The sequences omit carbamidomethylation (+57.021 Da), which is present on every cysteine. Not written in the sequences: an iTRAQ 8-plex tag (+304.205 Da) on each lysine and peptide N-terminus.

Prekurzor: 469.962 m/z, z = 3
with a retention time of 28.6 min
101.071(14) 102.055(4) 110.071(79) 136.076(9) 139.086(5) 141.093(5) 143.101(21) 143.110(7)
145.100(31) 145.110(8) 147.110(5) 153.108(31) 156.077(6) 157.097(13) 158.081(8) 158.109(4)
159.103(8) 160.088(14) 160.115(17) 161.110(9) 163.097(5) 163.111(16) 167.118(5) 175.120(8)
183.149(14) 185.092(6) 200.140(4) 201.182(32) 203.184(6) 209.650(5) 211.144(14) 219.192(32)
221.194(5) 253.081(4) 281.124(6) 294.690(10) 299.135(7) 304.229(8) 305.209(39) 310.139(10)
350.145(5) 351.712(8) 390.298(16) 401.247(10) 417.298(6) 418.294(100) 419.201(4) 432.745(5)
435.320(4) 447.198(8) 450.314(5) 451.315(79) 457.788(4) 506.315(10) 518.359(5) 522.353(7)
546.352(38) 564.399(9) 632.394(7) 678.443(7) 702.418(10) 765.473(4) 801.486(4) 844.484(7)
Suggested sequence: LQPSNIK
Confidence: moderate
Close rivals: IQPSNLK (very weak)
Mass alone cannot separate the I and L versions.
Assigned peaks for the leading candidate:
101.071(14) [imm. Q] 102.055(4) [?] 110.071(79) [?] 136.076(9) [?] 139.086(5) [?] 141.093(5) [?] 143.101(21) [?] 143.110(7) [?]
145.100(31) [?] 145.110(8) [?] 147.110(5) [?] 153.108(31) [?] 156.077(6) [?] 157.097(13) [?] 158.081(8) [?] 158.109(4) [?]
159.103(8) [?] 160.088(14) [?] 160.115(17) [?] 161.110(9) [?] 163.097(5) [?] 163.111(16) [?] 167.118(5) [?] 175.120(8) [?]
183.149(14) [?] 185.092(6) [?] 200.140(4) [?] 201.182(32) [?] 203.184(6) [?] 209.650(5) [?] 211.144(14) [?] 219.192(32) [?]
221.194(5) [?] 253.081(4) [?] 281.124(6) [int PSN-H2O] 294.690(10) [?] 299.135(7) [int PSN] 304.229(8) [?] 305.209(39) [tag ion] 310.139(10) [?]
350.145(5) [?] 351.712(8) [?] 390.298(16) [a1] 401.247(10) [?] 417.298(6) [?] 418.294(100) [b1] 419.201(4) [?] 432.745(5) [?]
435.320(4) [?] 447.198(8) [?] 450.314(5) [?] 451.315(79) [y1] 457.788(4) [?] 506.315(10) [?] 518.359(5) [a2] 522.353(7) [?]
546.352(38) [b2] 564.399(9) [y2] 632.394(7) [?] 678.443(7) [y3] 702.418(10) [?] 765.473(4) [y4] 801.486(4) [?] 844.484(7) [b5]

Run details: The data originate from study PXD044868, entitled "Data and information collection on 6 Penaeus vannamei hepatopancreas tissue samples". The specimen is from Penaeus vannamei. Sample conditions: material: hepatopancreas; treatment: white spot syndrome virus infection; time: 12 h post infection. Protease for the digest: trypsin. Instrument: Q Exactive HF.